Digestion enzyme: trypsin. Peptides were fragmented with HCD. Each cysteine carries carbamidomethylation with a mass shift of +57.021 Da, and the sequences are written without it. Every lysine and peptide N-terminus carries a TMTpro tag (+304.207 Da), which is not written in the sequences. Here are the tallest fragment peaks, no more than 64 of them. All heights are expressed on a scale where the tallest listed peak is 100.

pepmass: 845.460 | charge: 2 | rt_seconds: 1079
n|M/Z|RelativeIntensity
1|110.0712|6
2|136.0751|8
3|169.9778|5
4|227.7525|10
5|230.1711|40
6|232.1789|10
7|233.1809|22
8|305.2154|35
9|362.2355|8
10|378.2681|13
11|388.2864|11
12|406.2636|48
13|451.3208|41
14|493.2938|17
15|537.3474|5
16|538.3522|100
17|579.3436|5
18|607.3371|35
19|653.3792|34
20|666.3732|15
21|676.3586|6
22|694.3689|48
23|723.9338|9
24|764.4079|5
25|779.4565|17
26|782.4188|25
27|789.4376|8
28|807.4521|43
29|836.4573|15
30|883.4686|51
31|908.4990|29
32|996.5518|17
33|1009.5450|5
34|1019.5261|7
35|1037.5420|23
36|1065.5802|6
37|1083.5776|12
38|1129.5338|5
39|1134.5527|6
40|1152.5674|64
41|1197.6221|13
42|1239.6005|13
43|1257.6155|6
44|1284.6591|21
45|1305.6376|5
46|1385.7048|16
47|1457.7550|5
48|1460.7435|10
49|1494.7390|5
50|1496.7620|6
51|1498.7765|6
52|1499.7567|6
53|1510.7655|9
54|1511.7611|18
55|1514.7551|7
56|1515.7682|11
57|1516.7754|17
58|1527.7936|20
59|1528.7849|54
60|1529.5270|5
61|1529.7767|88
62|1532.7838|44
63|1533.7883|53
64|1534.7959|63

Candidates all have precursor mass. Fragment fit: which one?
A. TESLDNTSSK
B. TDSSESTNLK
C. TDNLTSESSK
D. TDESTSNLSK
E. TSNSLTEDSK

Choice E, TSNSLTEDSK.

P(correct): 99%
What each peak is: whole tag (305.2154), a1 (378.2681), b1 (406.2636), y1 (451.3208), b2 (493.2938), y2 (538.3522), a3 (579.3436), b3 (607.3371), y3 (653.3792), a4 (666.3732), b4-H2O (676.3586), b4 (694.3689), y4-H2O (764.4079), a5 (779.4565), y4 (782.4188), b5-H2O (789.4376), b5 (807.4521), prec-H2O++ (836.4573), y5 (883.4686), b6 (908.4990), y6 (996.5518), a7 (1009.5450), b7-H2O (1019.5261), b7 (1037.5420), y7-H2O (1065.5802), y7 (1083.5776), b8-H2O (1134.5527), b8 (1152.5674), y8 (1197.6221), b9 (1239.6005), y9 (1284.6591)